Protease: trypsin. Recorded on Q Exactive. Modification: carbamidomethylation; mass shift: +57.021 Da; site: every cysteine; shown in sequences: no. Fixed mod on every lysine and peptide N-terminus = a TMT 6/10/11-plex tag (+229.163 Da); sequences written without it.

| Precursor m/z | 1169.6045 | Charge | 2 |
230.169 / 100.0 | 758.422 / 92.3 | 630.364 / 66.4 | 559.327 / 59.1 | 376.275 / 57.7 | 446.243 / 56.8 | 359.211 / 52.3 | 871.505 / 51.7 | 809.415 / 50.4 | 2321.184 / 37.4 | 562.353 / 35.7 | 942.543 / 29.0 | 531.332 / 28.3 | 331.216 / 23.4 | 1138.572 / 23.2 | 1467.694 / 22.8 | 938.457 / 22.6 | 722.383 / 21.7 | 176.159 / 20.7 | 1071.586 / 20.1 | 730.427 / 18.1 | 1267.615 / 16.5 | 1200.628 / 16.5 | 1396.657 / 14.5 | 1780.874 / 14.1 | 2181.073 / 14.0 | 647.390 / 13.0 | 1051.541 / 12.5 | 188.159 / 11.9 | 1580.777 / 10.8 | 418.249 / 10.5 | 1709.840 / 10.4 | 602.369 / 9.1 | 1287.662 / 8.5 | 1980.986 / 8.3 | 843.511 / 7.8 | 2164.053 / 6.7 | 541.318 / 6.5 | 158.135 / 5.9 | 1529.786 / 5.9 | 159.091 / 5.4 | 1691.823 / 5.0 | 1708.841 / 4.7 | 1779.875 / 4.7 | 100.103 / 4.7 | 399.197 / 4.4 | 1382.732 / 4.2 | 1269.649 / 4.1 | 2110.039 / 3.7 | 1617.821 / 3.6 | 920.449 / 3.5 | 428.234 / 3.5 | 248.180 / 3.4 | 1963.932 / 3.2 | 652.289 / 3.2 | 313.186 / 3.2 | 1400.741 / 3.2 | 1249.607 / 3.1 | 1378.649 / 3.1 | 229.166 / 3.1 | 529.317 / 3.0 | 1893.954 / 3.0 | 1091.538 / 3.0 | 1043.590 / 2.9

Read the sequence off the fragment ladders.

Precursor m/z = 1169.6045, charge = 2+, neutral mass = 2337.194 Da.

Stepping through the y ions from the C-terminus, beginning from water plus a proton (19.018):
y1 376.275: +357.257 = K(+229.16)
y2 562.353: +186.078 = W
y3 722.383: +160.030 = C(+57.02)
y4 809.415: +87.032 = S
y5 938.457: +129.042 = E
y6 1051.541: +113.084 = L/I
y7 1138.572: +87.031 = S
y8 1267.615: +129.043 = E
y9 1396.657: +129.042 = E
y10 1467.694: +71.037 = A
y11 1580.777: +113.083 = L/I
y12 1708.841: +128.064 = Q
y13 1779.875: +71.034 = A
From the last y ion to the whole peptide (MH+): 558.33 = an unassigned stretch

Starting from a proton (1.007), the b series reads from the N-terminus:
b1 359.211: +358.204 = E with the terminal +229.16
b2 446.243: +87.032 = S
b3 559.327: +113.084 = L/I
b4 630.364: +71.037 = A
b5 758.422: +128.058 = Q
b6 871.505: +113.083 = L/I
b7 942.543: +71.038 = A
b8 1071.586: +129.043 = E
b9 1200.628: +129.042 = E
b10 1287.662: +87.034 = S
b11 1400.741: +113.079 = L/I
b12 1529.786: +129.045 = E

Match = ESLAQLAEESLESCWK, mass (calc.) = 2337.193 Da. The ladders do not distinguish L from I.

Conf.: 0.99
Peak assignments:
mz,ion
159.091,imm. W
230.169,intact tag
313.186,internal LAQ
331.216,a1
359.211,b1
376.275,y1
418.249,a2
428.234,b2-H2O
446.243,b2
531.332,a3
541.318,b3-H2O
559.327,b3
562.353,y2
602.369,a4
630.364,b4
722.383,y3
730.427,a5
758.422,b5
809.415,y4
843.511,a6
871.505,b6
920.449,y5-H2O
938.457,y5
942.543,b7
1043.590,a8
1051.541,y6
1071.586,b8
1138.572,y7
1200.628,b9
1249.607,y8-H2O
1267.615,y8
1269.649,b10-H2O
1287.662,b10
1378.649,y9-H2O
1382.732,b11-H2O
1396.657,y9
1400.741,b11
1467.694,y10
1529.786,b12
1580.777,y11
1691.823,y12-NH3
1708.841,y12
1779.875,y13